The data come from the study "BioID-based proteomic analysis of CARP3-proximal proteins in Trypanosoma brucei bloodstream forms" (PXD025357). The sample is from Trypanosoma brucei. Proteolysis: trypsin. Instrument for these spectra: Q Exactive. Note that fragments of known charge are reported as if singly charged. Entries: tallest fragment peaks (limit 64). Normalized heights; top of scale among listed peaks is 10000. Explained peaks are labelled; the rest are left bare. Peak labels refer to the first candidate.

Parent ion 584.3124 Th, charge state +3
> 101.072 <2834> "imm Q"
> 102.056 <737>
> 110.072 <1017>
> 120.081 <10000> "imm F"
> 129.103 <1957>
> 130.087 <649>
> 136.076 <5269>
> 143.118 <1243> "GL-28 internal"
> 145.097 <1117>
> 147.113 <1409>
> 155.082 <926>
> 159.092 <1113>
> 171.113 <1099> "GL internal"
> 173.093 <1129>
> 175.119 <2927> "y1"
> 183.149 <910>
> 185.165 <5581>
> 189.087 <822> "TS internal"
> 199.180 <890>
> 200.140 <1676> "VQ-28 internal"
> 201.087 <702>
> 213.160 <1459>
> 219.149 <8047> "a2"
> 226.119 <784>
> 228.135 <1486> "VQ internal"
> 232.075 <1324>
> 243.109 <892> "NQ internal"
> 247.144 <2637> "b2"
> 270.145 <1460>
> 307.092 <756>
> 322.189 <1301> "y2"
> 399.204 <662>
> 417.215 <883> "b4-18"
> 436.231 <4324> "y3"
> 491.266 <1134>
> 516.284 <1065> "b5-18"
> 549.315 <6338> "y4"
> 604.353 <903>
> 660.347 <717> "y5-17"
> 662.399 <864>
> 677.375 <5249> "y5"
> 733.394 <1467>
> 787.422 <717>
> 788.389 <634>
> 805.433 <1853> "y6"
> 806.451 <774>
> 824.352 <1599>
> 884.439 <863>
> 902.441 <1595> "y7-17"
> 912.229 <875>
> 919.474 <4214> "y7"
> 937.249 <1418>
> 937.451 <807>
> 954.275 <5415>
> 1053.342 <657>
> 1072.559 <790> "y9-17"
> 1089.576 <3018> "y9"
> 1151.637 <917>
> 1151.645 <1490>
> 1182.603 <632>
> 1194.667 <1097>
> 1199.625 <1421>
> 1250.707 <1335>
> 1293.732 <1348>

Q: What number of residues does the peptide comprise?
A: 15 amino acid residues.

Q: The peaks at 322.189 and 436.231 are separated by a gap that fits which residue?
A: Gap 114.042: asparagine (N), residue mass 114.043.

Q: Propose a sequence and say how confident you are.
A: FVTSVQGLNQQLNFR [99%]

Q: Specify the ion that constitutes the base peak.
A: The identity of the m/z 120.081 peak is imm F: the immonium ion of phenylalanine.

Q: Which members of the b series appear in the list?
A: b2.

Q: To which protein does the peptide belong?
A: Protein translation factor SUI1 homolog, putative (Tb11.02.3595, Q385I4), residues 38 to 52.

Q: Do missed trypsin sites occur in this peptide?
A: Missed sites: 0.